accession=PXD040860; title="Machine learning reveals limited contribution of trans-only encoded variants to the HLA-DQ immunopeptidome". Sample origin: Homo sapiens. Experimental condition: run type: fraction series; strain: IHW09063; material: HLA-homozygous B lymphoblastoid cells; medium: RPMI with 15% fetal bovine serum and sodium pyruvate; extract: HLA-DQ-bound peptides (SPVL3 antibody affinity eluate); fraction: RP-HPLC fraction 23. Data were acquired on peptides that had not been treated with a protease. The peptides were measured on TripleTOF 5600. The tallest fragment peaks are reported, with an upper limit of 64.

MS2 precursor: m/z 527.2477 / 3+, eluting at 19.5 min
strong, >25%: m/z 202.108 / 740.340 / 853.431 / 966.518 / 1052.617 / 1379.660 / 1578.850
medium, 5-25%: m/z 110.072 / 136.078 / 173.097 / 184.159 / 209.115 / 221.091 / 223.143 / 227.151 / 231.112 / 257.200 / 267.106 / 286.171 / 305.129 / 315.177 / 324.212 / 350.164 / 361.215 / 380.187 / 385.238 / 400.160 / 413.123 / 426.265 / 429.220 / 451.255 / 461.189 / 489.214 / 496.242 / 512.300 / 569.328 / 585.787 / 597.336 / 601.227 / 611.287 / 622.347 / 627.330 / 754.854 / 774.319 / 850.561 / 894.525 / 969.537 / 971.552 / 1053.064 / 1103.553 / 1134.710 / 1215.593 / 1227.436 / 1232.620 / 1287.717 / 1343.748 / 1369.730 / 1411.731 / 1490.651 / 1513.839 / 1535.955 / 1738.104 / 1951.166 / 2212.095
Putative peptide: AEM[Oxidation]EHLLERSWY (prob. 0.99)
Modifications: oxidation on M3
Matched intensity: 35%
Backbone bonds with an ion: 6 of 11
Species: Homo sapiens
Observed mass: 1578.721 Da
Order taken from the database: E4-H5, E8-Y12
Labelled peaks:
740.340 → y5
853.431 → y6
966.518 → y7
1232.620 → y9
1379.660 → y10
754.854 → y11++
1215.593 → y9-NH3
173.097 → a2
110.072 → H immonium
136.078 → Y immonium